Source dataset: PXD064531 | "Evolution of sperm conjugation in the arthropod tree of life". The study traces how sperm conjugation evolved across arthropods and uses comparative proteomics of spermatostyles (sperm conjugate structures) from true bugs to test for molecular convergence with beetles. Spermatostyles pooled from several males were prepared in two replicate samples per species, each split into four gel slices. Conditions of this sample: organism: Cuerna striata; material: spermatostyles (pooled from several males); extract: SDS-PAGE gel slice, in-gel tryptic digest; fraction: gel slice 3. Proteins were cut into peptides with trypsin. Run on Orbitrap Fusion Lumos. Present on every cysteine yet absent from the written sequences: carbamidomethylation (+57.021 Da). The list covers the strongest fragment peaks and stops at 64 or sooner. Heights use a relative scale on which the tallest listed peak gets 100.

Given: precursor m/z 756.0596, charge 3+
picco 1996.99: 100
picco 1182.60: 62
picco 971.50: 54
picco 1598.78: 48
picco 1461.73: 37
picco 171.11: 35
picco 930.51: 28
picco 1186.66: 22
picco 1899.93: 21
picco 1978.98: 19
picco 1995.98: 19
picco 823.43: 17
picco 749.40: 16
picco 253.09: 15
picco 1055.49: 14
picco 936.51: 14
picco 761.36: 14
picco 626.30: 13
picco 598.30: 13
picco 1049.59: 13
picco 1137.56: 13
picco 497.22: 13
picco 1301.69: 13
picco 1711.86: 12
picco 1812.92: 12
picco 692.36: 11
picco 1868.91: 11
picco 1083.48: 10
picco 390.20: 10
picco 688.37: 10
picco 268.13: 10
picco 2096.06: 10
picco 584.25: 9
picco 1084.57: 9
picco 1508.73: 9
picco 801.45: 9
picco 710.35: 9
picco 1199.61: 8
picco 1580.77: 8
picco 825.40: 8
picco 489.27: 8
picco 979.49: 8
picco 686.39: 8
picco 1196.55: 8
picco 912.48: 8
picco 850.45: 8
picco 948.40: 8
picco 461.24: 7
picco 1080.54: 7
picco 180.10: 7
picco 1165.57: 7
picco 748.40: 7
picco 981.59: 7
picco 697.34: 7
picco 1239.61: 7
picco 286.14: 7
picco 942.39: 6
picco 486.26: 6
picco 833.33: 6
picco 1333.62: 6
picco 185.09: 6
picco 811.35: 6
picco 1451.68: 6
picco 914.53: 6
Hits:
* KGNSVISPFHDIPLYHDQAK: 90%
Theoretical neutral mass: 2265.1542 Da
Mass error: +1.2 ppm
Matched intensity: 29%
Bond coverage: 9 of 19
Protein match: Inorganic pyrophosphatase (g.23626, A0A1B6EPR7)
Precursor neutral mass: 2265.157 Da
Order not shown by the fragments: K1-V5, I6-S7, P8-F9, P13-L14, D17-K20
Matched peaks: y4 at 461.24; b5 at 486.26; PFHD internal at 497.22; y5 at 598.30; PLYHD internal at 626.30; b7 at 686.39; b13-NH3²⁺ at 688.37; y6 at 761.36; y14-H2O²⁺ at 825.40; b9 at 930.51; y8 at 971.50; y9 at 1084.57; b11-NH3 at 1165.57; b11 at 1182.60; y10 at 1199.61; y13 at 1580.77